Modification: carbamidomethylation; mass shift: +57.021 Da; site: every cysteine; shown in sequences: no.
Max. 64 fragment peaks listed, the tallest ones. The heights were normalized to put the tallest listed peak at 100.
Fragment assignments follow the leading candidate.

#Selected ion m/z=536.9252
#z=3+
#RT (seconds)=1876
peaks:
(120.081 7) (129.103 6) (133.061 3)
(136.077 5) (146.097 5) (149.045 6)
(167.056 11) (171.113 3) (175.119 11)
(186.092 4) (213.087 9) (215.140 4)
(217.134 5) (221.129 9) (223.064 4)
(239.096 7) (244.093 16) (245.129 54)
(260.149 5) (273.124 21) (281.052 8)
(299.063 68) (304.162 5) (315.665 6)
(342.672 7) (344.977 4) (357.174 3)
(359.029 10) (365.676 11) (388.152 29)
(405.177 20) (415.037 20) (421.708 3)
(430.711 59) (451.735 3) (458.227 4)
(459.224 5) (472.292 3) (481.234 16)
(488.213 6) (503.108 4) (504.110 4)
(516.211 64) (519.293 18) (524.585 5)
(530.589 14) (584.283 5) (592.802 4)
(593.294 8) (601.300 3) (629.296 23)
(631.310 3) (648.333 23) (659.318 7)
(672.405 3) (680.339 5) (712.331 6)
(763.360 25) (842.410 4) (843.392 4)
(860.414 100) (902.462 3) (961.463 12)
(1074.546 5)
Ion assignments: 175.12 = y(1) | 304.16 = y(2) | 519.29 = y(4) | 260.15 = y(4)++ | 648.33 = y(5) | 763.36 = y(6) | 860.41 = y(7) | 430.71 = y(7)++ | 961.46 = y(8) | 481.23 = y(8)++ | 1074.55 = y(9) | 659.32 = y(11)++ | 631.31 = y(5)-NH3 | 315.67 = y(5)-H2O++ | 842.41 = y(7)-H2O | 843.39 = y(7)-NH3 | 421.71 = y(7)-H2O++ | 592.80 = y(10)-H2O++ | 593.29 = y(10)-NH3++ | 458.23 = int(DQLT) | 120.08 = imm(F)
Best match: [+43.0058]-TFDQLTPDESKER
Estimated confidence: fairly high, 90%
Chemical formula: C67H105N19O27
Calculated monoisotopic mass: 1607.7427 Da
Mass error: +6.9 ppm
Bonds covered: 9 of 12
Taxon: Homo sapiens
Order not shown by the fragments: T1-F2, D3-Q4, S10-K11

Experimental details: The biological material was derived from Homo sapiens. Protease used: trypsin. Precursors were fragmented using HCD.